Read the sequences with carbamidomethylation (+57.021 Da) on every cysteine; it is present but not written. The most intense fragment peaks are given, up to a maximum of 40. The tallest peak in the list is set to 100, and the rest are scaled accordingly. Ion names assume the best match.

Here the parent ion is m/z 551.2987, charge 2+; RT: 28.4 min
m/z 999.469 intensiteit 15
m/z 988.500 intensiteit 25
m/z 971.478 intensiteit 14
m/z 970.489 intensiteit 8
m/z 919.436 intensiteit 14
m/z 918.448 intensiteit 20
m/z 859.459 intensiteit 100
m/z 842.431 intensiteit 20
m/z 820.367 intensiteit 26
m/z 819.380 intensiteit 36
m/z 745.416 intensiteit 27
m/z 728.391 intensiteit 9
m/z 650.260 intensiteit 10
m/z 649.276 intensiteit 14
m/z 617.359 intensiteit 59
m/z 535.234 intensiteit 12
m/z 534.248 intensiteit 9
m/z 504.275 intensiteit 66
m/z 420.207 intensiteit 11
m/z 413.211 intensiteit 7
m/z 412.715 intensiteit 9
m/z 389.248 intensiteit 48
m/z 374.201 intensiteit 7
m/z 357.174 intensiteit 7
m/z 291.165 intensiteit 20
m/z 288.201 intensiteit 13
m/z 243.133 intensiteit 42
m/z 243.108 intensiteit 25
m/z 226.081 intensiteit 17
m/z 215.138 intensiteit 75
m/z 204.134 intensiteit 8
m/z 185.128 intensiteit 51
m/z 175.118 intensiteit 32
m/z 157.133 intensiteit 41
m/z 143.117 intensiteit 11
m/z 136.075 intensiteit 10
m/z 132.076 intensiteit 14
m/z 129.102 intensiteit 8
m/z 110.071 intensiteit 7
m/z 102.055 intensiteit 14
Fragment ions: 102.055 E immonium, 175.118 y1, 215.138 a2, 243.108 NQ internal, 243.133 b2, 288.201 y2, 357.174 b3, 389.248 y3, 504.275 y4, 617.359 y5, 728.391 y6-NH3, 745.416 y6, 842.431 y7-NH3, 859.459 y7, 970.489 y8-H2O, 971.478 y8-NH3, 988.500 y8
Best candidate: LENQIDTLR - secure, 99%
Mods: none | Chemical formula: C46H80N14O17 | Monoisotopic mass: 1100.5826 Da | Error: +0.2 ppm | Backbone bonds with an ion: 8 of 8 | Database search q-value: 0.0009 | Source protein: Major antigen-like (LOC116302485, A0A6P8ILG1) | Order not shown by the fragments: none

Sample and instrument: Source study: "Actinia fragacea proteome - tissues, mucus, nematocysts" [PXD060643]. Organism: Actinia fragacea. The enzyme used for digestion was trypsin. The peptides were measured on Q Exactive HF.